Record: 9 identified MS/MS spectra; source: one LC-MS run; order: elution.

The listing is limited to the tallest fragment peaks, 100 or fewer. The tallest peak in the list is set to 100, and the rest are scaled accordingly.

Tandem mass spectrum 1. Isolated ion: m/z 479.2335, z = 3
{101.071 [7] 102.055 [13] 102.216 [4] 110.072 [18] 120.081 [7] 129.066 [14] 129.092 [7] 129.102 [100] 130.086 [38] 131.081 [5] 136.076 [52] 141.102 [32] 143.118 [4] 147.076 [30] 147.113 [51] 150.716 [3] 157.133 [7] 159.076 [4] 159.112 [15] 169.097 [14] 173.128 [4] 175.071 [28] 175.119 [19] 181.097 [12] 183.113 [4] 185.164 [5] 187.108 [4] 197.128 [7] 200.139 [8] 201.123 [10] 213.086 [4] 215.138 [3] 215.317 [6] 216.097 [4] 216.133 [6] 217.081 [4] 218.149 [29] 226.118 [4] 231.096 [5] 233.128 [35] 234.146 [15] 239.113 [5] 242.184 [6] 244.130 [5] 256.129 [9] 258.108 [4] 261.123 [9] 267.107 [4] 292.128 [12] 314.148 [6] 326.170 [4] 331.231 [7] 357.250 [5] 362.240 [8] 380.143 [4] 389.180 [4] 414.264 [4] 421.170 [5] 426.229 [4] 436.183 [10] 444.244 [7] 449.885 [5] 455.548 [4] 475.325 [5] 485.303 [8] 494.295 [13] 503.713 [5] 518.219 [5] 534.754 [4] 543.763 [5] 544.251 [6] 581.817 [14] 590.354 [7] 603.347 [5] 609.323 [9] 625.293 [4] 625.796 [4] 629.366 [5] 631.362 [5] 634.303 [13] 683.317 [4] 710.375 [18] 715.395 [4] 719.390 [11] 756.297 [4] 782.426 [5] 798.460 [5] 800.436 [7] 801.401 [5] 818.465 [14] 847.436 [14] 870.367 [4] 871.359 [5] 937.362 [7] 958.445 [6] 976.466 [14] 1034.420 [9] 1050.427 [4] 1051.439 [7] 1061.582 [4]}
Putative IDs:
- APYQEHTDYLAK [0.99]
Chemical formula: C65H94N16O21
Precursor error: +0.5 ppm
Observed mass: 1434.679 Da
Fragment matches: {"y1+ +K": 147.113, "y2+ +A": 218.149, "y3+ +L": 331.231, "y4+ +Y": 494.295, "y5+ +D": 609.323, "y6+ +T": 710.375, "y7+ +H": 847.436, "y8+ +E": 976.466, "y10++ +YQ": 634.303, "b2+ +AP": 169.097, "y1-H2O+": 129.102, "y1-NH3+": 130.086, "y2-H2O+": 200.139, "y2-NH3+": 201.123, "y8-H2O+": 958.445, "y9-H2O++": 543.763, "y9-NH3++": 544.251, "y10-H2O++": 625.293, "y10-NH3++": 625.796, "b3-H2O+": 314.148, "a2+": 141.102, "int TDY": 380.143, "int PYQ": 389.180, "int YQE": 421.170, "Q immonium": 101.071, "E immonium": 102.055, "H immonium": 110.072, "Y immonium": 136.076}

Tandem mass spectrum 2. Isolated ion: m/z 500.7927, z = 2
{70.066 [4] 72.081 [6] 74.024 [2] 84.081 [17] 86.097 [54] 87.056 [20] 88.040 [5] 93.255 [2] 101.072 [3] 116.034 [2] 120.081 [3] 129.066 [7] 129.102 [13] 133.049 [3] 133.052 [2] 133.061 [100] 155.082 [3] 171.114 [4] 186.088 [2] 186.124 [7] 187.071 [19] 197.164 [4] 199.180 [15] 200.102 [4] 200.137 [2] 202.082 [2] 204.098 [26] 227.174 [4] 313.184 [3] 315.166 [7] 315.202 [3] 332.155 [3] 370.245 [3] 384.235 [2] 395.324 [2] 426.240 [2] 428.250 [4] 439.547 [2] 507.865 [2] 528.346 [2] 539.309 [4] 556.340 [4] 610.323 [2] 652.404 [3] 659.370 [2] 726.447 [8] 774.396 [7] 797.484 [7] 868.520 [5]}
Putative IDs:
- KISNLLGAAN [0.98]
Chemical formula: C43H77N13O14
Precursor error: -0.4 ppm
Observed mass: 999.571 Da
Fragment matches: {"y1+ +N": 133.061, "y2+ +A": 204.098, "y4+ +GA": 332.155, "b5+": 556.340, "b7+ +LG": 726.447, "b8+ +A": 797.484, "b9+ +A": 868.520, "y1-NH3+": 116.034, "y2-H2O+": 186.088, "y2-NH3+": 187.071, "b6-NH3+": 652.404, "a5+": 528.346, "int GA-CO": 101.072, "int GA": 129.066, "int LG": 171.114, "int LL-CO": 199.180, "int GAA": 200.102, "int SN": 202.082, "int LL": 227.174, "int LGAA": 313.184, "int ISN": 315.166, "int ISNL": 428.250, "K-NH3 immonium": 84.081, "L/I immonium": 86.097, "N immonium": 87.056}

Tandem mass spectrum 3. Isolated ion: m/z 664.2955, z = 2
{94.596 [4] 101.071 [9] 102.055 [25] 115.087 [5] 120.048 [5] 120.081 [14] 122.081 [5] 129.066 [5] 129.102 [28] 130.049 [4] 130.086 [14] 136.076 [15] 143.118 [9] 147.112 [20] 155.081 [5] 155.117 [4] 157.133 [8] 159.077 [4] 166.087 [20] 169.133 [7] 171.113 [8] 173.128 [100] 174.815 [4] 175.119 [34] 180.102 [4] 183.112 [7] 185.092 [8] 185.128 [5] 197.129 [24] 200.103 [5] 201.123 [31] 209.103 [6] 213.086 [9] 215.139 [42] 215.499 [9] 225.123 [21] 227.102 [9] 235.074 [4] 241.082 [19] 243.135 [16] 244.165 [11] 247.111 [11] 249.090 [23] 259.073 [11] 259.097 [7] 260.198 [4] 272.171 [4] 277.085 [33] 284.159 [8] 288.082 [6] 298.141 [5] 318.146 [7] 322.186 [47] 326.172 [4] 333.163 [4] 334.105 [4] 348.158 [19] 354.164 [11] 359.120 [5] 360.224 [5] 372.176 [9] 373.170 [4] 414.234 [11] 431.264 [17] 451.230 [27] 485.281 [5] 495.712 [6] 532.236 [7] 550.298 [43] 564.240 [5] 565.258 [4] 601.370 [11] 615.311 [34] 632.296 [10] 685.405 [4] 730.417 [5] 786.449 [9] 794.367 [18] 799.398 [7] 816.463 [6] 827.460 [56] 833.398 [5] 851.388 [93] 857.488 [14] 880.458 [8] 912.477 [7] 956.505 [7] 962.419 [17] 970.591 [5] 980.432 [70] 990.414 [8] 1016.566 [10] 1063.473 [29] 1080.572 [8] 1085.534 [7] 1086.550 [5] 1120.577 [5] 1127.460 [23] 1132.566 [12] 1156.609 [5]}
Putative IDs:
- SLM[+15.9949]EGEDVEFR [0.99]
Chemical formula: C55H86N14O22S
Precursor error: +0.2 ppm
Observed mass: 1326.576 Da
Fragment matches: {"y1+ +R": 175.119, "y2+ +F": 322.186, "y3+ +E": 451.230, "y4+ +V": 550.298, "y5++ +D": 333.163, "y6+ +E": 794.367, "y7+ +G": 851.388, "y8+ +E": 980.432, "y9+ +M[+15.9949]": 1127.460, "y9++": 564.240, "b2+ +SL": 201.123, "b3+ +M[+15.9949]": 348.158, "y8-H2O+": 962.419, "y9-CH4SO+": 1063.473, "y9-CH4SO++": 532.236, "b2-H2O+": 183.112, "b3-CH4SO+": 284.159, "a2+": 173.128, "parent-CH4SO++": 632.296, "int M[+15.9949]EG": 334.105, "E immonium": 102.055, "F immonium": 120.081}

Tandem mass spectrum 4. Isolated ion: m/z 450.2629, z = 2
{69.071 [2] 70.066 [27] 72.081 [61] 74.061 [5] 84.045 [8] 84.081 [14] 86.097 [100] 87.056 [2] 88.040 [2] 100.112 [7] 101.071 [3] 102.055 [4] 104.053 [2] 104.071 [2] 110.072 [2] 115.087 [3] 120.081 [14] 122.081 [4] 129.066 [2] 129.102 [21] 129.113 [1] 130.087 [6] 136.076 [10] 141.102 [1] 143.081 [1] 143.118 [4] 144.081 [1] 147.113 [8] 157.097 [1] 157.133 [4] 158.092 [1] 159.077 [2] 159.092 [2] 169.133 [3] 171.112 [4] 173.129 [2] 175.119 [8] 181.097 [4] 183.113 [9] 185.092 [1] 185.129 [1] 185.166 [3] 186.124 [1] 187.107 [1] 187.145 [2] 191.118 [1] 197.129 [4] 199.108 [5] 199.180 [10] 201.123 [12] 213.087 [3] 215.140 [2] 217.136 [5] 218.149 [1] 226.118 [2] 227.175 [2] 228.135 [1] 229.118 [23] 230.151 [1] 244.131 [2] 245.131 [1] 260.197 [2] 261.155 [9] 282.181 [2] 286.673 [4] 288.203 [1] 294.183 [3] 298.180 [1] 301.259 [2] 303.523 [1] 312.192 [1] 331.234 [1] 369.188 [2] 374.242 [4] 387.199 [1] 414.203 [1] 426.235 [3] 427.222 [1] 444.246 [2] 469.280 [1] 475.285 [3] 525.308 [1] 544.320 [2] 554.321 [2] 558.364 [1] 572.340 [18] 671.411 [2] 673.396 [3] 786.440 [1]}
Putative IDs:
- LDVPTINK [0.99]
Chemical formula: C40H70N10O13
Precursor error: -1.3 ppm
Observed mass: 898.511 Da
Fragment matches: {"y1+ +K": 147.113, "y2+ +N": 261.155, "y3+ +I": 374.242, "y4+ +T": 475.285, "y5+ +P": 572.340, "y5++": 286.673, "y6+ +V": 671.411, "y7+ +D": 786.440, "b2+ +LD": 229.118, "y1-H2O+": 129.102, "y1-NH3+": 130.087, "y2-NH3+": 244.131, "a2+": 201.123, "int VP-CO": 169.133, "int PT-CO": 171.112, "int PT-H2O": 181.097, "int TI-CO": 187.145, "int VP": 197.129, "int PT": 199.108, "int TI": 215.140, "int IN": 228.135, "int PTI-H2O": 294.183, "int PTI": 312.192, "int PTIN": 426.235, "P immonium": 70.066, "V immonium": 72.081, "T immonium": 74.061, "K-NH3 immonium": 84.081, "L/I immonium": 86.097, "N immonium": 87.056, "D immonium": 88.040}

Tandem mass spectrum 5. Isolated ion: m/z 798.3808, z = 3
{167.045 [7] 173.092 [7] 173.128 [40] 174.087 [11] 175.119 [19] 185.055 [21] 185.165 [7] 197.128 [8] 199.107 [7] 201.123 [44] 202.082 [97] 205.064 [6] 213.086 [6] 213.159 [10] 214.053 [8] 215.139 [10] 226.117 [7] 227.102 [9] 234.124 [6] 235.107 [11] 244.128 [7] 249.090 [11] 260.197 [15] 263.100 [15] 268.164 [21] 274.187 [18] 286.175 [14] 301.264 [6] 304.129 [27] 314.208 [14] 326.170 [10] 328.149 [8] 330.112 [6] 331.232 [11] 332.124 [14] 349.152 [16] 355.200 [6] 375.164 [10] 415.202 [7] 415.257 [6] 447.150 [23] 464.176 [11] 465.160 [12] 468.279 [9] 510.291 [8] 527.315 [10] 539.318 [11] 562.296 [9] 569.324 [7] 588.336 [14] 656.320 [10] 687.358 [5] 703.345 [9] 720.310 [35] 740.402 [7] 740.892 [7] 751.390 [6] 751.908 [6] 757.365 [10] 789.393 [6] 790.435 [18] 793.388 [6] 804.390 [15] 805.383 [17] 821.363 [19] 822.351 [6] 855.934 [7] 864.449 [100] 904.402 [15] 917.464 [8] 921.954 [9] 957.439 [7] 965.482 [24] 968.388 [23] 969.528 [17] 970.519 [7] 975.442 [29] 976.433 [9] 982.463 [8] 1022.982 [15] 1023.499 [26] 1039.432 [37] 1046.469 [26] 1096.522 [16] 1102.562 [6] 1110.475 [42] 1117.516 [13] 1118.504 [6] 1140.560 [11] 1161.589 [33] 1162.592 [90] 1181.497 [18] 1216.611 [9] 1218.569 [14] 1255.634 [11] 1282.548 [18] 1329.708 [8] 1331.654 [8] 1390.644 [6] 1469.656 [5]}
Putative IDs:
- SNFDSDPETALNATRADQEALK [0.99]
Chemical formula: C99H157N29O40
Precursor error: +2.6 ppm
Observed mass: 2392.121 Da
Fragment matches: {"y2+ +LK": 260.197, "y3+ +A": 331.232, "y5+ +QE": 588.336, "y11+": 1216.611, "y12+ +L": 1329.708, "y14++ +TA": 751.390, "y16++ +PE": 864.449, "y17++ +D": 921.954, "y18++ +S": 965.482, "y19++ +D": 1022.982, "y20++ +F": 1096.522, "b2+ +SN": 202.082, "b3+ +F": 349.152, "b4+ +D": 464.176, "y3-NH3+": 314.208, "y7-NH3+": 757.365, "y16-NH3++": 855.934, "b2-NH3+": 185.055, "b3-NH3+": 332.124, "b4-NH3+": 447.150, "a2+": 174.087, "int TAL-H2O": 268.164, "int TAL": 286.175, "int PET": 328.149, "int FDSD": 465.160}

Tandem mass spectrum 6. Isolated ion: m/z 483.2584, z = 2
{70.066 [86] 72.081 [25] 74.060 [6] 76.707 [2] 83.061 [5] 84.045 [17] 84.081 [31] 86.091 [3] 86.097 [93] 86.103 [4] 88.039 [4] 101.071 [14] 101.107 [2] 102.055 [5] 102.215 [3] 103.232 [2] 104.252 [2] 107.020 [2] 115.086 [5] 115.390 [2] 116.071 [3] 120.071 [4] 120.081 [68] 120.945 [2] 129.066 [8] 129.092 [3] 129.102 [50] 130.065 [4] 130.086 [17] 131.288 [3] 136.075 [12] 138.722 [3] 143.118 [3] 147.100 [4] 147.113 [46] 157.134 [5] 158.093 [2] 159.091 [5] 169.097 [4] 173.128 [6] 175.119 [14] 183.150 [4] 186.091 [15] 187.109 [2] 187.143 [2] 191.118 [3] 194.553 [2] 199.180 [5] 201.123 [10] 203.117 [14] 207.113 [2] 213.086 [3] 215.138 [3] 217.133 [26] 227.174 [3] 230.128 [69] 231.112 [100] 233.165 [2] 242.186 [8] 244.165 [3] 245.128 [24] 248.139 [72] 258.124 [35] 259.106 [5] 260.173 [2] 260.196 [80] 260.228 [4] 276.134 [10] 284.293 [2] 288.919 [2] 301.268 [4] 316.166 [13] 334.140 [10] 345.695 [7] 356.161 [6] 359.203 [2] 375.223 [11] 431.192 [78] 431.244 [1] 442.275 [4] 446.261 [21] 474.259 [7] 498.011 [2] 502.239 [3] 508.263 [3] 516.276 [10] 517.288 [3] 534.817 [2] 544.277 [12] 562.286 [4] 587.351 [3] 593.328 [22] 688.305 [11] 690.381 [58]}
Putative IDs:
- QFPFADLK [0.99]
Chemical formula: C47H68N10O12
Precursor error: +0.4 ppm
Observed mass: 964.502 Da
Fragment matches: {"y1+ +K": 147.113, "y2+ +L": 260.196, "y3+ +D": 375.223, "y4+ +A": 446.261, "y5+ +F": 593.328, "y6+ +P": 690.381, "y6++": 345.695, "b2+ +QF": 276.134, "y1-H2O+": 129.102, "y1-NH3+": 130.086, "y2-H2O+": 242.186, "b2-H2O+": 258.124, "b2-NH3+": 259.106, "b3-NH3+": 356.161, "b4-H2O+": 502.239, "b6-H2O+": 688.305, "a1+": 101.071, "a2+": 248.139, "int FP-CO": 217.133, "int FP": 245.128, "int PFA": 316.166, "int FAD": 334.140, "int PFAD": 431.192, "int PFADL": 544.277, "P immonium": 70.066, "Q-NH3 immonium": 84.045, "K-NH3 immonium": 84.081, "L/I immonium": 86.097, "D immonium": 88.039, "K immonium": 101.107, "F immonium": 120.081}

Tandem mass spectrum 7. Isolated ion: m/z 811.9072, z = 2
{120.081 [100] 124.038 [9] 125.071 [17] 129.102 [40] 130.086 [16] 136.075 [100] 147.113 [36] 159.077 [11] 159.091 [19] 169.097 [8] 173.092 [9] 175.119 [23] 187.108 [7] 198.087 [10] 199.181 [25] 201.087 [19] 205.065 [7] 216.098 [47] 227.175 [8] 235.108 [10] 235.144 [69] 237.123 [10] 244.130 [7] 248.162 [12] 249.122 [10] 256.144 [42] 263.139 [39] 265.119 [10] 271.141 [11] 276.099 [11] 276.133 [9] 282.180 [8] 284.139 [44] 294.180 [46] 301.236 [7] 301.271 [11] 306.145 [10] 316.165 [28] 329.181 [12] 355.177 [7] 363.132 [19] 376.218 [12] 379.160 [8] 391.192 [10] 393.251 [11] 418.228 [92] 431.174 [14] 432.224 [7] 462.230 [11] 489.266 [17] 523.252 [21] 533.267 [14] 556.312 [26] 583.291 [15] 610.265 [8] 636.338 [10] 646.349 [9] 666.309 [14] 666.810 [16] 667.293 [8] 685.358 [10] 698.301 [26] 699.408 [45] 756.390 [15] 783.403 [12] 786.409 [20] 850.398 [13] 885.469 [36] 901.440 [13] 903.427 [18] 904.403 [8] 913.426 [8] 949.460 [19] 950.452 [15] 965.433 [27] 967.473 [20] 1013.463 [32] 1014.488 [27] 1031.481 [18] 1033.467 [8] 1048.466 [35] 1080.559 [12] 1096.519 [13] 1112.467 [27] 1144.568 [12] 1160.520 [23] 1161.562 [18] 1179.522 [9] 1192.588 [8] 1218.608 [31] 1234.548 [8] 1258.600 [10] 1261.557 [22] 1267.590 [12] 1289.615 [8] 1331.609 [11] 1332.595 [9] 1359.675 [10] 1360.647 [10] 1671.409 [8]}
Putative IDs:
- VSFAGFEGEPLAPSSK [0.99]
Chemical formula: C74H111N17O24
Precursor error: +0.7 ppm
Observed mass: 1621.800 Da
Fragment matches: {"y1+ +K": 147.113, "y4+ +PSS": 418.228, "y5+ +A": 489.266, "y7+ +PL": 699.408, "y9+ +GE": 885.469, "y11+ +FE": 1161.562, "y12+ +G": 1218.608, "y13+ +A": 1289.615, "b2+ +VS": 187.108, "b5+ +FAG": 462.230, "y1-H2O+": 129.102, "y1-NH3+": 130.086, "y11-NH3+": 1144.568, "b2-H2O+": 169.097, "b3-H2O+": 316.165, "int FAG": 276.133, "int PLA": 282.180, "int SFA": 306.145, "F immonium": 120.081}

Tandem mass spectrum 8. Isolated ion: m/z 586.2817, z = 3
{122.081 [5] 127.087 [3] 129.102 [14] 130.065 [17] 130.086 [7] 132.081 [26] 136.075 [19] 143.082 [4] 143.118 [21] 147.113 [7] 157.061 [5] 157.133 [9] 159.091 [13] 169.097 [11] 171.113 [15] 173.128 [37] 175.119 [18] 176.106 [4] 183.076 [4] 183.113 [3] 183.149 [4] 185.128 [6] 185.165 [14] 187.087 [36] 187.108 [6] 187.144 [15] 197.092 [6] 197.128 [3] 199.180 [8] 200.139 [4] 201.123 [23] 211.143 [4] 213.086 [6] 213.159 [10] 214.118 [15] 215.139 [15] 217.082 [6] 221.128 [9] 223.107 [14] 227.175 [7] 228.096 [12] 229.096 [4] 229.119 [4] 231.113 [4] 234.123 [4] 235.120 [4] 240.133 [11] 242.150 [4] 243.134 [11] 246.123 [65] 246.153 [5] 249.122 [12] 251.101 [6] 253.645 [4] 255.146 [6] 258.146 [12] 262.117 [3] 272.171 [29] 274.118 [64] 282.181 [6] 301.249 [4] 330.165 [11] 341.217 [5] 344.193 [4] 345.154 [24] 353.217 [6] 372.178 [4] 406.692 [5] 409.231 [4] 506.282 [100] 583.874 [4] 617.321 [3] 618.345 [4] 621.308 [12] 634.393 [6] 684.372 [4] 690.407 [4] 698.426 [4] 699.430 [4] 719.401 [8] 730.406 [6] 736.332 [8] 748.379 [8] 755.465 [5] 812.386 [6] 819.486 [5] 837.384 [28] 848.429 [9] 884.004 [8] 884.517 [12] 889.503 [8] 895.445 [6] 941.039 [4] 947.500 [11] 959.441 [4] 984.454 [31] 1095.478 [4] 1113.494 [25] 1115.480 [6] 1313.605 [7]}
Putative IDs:
- SWAVSIEFTDDPHPR [0.99]
Chemical formula: C79H113N21O25
Precursor error: +0.9 ppm
Observed mass: 1755.823 Da
Fragment matches: {"y1+ +R": 175.119, "y2+ +P": 272.171, "y3+ +H": 409.231, "y4+ +P": 506.282, "y4++": 253.645, "y5+ +D": 621.308, "y6+ +D": 736.332, "y7+ +T": 837.384, "y8+ +F": 984.454, "y9+ +E": 1113.494, "y11+ +SI": 1313.605, "b2+ +SW": 274.118, "b3+ +A": 345.154, "y2-NH3+": 255.146, "y9-H2O+": 1095.478, "a2+": 246.123, "int AVS-H2O": 240.133, "int AVS": 258.146, "int SIE": 330.165, "W immonium": 159.091}

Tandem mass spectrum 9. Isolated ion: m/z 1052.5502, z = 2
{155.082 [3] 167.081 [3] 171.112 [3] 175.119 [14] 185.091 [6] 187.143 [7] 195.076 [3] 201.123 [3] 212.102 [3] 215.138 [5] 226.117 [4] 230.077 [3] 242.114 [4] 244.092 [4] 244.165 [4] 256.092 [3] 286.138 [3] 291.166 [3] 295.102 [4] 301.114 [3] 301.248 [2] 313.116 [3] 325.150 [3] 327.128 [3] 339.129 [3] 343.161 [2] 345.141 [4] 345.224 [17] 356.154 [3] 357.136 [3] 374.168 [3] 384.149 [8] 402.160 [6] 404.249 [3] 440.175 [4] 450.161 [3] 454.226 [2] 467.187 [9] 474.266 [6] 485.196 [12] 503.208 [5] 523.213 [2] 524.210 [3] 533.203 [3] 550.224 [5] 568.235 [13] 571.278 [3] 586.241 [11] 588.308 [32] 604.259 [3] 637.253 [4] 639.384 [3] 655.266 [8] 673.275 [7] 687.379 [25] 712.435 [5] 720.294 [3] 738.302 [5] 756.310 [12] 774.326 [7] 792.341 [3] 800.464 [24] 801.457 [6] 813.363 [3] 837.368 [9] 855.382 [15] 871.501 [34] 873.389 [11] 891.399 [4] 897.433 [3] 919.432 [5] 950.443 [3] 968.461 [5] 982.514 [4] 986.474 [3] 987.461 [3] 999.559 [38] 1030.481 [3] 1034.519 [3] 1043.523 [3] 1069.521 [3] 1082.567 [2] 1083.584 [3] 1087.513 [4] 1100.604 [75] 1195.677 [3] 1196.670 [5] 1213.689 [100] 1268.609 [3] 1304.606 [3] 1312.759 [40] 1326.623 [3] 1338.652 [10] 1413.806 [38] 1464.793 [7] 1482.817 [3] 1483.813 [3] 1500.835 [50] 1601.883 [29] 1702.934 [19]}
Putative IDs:
- AGDGTTTSTVLTQALVNEGLR [0.99]
Chemical formula: C87H150N26O34
Precursor error: +2.4 ppm
Observed mass: 2103.086 Da
Fragment matches: {"y1+ +R": 175.119, "y3+ +GL": 345.224, "y4+ +E": 474.266, "y5+ +N": 588.308, "y6+ +V": 687.379, "y7+ +L": 800.464, "y8+ +A": 871.501, "y9+ +Q": 999.559, "y10+ +T": 1100.604, "y11+ +L": 1213.689, "y12+ +V": 1312.759, "y13+ +T": 1413.806, "y14+ +S": 1500.835, "y15+ +T": 1601.883, "y16+ +T": 1702.934, "b3+ +AGD": 244.092, "b4+ +G": 301.114, "b5+ +T": 402.160, "b6+ +T": 503.208, "b7+ +T": 604.259, "b9+ +ST": 792.341, "b10+ +V": 891.399, "y5-NH3+": 571.278, "y10-NH3+": 1083.584, "y11-H2O+": 1195.677, "y11-NH3+": 1196.670, "y14-H2O+": 1482.817, "y14-NH3+": 1483.813, "b5-H2O+": 384.149, "b6-H2O+": 485.196, "b7-H2O+": 586.241, "b8-H2O+": 673.275, "b9-H2O+": 774.326, "b10-H2O+": 873.389, "b11-H2O+": 986.474, "a5+": 374.168, "int GL": 171.112, "int LT-CO": 187.143, "int TV": 201.123, "int LT": 215.138, "int GDG": 230.077, "int VNE-H2O": 325.150, "int VNE": 343.161}

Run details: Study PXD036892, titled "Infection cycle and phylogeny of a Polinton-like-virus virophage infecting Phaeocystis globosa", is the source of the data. The sample: method: Q Exactive HF. Protease used: trypsin. MS2 fragmentation method: HCD.